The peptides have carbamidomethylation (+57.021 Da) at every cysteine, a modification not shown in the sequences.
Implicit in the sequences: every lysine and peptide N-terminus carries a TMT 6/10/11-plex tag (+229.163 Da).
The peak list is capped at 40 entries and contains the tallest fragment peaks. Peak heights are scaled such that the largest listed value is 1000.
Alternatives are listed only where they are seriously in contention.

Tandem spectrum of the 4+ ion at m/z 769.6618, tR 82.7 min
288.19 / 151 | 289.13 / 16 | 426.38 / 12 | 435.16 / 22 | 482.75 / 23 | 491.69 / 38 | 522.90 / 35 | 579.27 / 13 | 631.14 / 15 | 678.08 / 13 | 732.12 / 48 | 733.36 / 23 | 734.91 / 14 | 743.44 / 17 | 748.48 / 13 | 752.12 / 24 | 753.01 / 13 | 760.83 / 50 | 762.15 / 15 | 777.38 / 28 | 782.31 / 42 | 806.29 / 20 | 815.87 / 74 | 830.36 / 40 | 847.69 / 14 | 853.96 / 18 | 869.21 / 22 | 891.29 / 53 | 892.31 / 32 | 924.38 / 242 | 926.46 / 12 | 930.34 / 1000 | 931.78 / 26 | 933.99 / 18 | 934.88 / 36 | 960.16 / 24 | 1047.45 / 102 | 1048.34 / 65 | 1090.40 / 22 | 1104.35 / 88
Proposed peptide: ALLNQQFLCVHGGLSPEIHTLDDIR, 99%
Modified residues: only the fixed ones; Elemental formula: C133[13C]4H220N37[15N]O40S; Theoretical neutral mass: 3074.6174 Da; Error: +0.2 ppm; Intensity explained: 71%; Cleavages seen: 7 of 24; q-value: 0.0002; Source protein: Serine/threonine-protein phosphatase 2B catalytic subunit beta isoform (Ppp3cb, P48453); Location: 198-222; Species: Mus musculus; Termini: one end was not made by the enzyme
Annotated peaks: y2 at 288.19, y6 at 732.12, y7 at 869.21, y7²⁺ at 435.16, y8²⁺ at 491.69, y15²⁺ at 830.36, y17²⁺ at 960.16, b11²⁺ at 777.38, b17²⁺ at 1047.45, b18²⁺ at 1104.35, b23³⁺ at 930.34, b23-H2O³⁺ or b23-NH3³⁺ at 924.38

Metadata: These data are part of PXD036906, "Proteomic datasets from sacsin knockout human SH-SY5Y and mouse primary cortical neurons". The sample under study is from Mus musculus. Enzyme: trypsin. Method used for fragmentation: CID. The fragment scans are low resolution (about ±0.5 m/z).